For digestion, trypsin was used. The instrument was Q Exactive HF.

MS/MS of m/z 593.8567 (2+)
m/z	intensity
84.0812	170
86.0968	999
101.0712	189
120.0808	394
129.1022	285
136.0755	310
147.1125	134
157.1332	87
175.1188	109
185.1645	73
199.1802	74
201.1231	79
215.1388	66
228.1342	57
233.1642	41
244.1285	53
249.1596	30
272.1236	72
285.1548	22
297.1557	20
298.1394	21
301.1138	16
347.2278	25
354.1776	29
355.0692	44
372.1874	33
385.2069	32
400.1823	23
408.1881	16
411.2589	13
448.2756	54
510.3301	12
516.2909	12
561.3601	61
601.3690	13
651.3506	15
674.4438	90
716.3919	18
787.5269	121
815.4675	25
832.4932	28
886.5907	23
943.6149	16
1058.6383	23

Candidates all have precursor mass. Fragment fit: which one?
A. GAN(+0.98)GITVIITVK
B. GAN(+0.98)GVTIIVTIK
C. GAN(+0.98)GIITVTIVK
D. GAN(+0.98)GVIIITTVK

D fits best. b and y ions matched: 6 for A, 7 for B, 5 for C and 11 for D.

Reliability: almost certain, 99%
Peak assignments: 147.1125 [y1], 347.2278 [y3], 448.2756 [y4], 561.3601 [y5], 674.4438 [y6], 787.5269 [y7], 886.5907 [y8], 943.6149 [y9], 1058.6383 [y10], 301.1138 [b4], 400.1823 [b5], 129.1022 [y1-H2O], 101.0712 [a2], 372.1874 [a5], 201.1231 [int(TV)], 215.1388 [int(IT)], 272.1236 [int(N(+0.98)GV)], 385.2069 [int(N(+0.98)GVI)], 84.0812 [K-NH3 immonium], 86.0968 [L/I immonium]